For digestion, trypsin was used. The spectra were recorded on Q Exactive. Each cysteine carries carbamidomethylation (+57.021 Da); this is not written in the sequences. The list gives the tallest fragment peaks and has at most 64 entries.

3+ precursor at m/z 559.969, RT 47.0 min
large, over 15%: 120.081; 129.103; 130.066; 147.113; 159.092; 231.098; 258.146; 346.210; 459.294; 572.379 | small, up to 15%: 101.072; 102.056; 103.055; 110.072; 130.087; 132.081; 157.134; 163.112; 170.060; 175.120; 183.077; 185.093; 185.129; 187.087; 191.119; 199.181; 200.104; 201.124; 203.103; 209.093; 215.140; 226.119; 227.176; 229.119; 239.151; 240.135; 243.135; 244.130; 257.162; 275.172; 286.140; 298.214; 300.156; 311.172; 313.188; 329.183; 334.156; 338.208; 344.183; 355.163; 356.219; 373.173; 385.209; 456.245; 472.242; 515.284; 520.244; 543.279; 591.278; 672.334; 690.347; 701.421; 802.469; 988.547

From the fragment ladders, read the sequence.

Taking the precursor at m/z 559.969 with its charge of 3+, we get a neutral mass of 1676.885 Da.

In the y series, reading runs from the C-terminus and begins at water plus a proton (19.018):
y1 147.113: +128.095 = K
y2 275.172: +128.059 = Q
y3 346.210: +71.038 = A
y4 459.294: +113.084 = L/I
y5 572.379: +113.085 = L/I
y6 701.421: +129.042 = E
y7 802.469: +101.048 = T
y8 988.547: +186.078 = W
Subtracting the last y ion from MH+: 689.35 = a stretch of undetermined residues

The b-ion series, read from the N-terminus, with a start of 1.007 (one proton):
b2 244.130: +243.123 = a gap consistent with D + K, or R + S
b3 373.173: +129.043 = E
b4 472.242: +99.069 = V
b5 543.279: +71.037 = A
b6 690.347: +147.068 = F

What the steps support is <gap 243.123>EVAFWTELLAQK; they leave the rest open. Read L as L or I.

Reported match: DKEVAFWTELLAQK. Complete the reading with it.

Gap 243.123 -> DK (243.122)
Its calculated mass is 1676.877 Da, and the precursor gives 1676.885.

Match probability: 99%
Annotated peaks:
| m/z | ion |
|---|---|
| 101.072 | immonium Q |
| 102.056 | immonium E |
| 120.081 | immonium F |
| 129.103 | y1-H2O |
| 130.087 | y1-NH3 |
| 147.113 | y1 |
| 157.134 | internal LA-CO |
| 159.092 | immonium W |
| 185.129 | internal LA |
| 187.087 | b3²⁺ |
| 199.181 | internal LL-CO |
| 200.104 | internal AQ |
| 201.124 | internal EV-CO |
| 203.103 | internal TE-CO |
| 215.140 | internal EL-CO |
| 226.119 | b2-H2O |
| 227.176 | internal LL |
| 229.119 | internal EV |
| 231.098 | internal TE |
| 243.135 | internal EL |
| 244.130 | b2 |
| 257.162 | y2-H2O |
| 258.146 | y2-NH3 |
| 275.172 | y2 |
| 298.214 | internal LLA |
| 300.156 | internal EVA |
| 313.188 | internal LAQ |
| 329.183 | y3-NH3 |
| 334.156 | internal FW |
| 338.208 | internal ELL-H2O |
| 344.183 | internal TEL |
| 346.210 | y3 |
| 355.163 | b3-H2O |
| 356.219 | internal ELL |
| 373.173 | b3 |
| 459.294 | y4 |
| 472.242 | b4 |
| 515.284 | a5 |
| 543.279 | b5 |
| 572.379 | y5 |
| 672.334 | b6-H2O |
| 690.347 | b6 |
| 701.421 | y6 |
| 802.469 | y7 |
| 988.547 | y8 |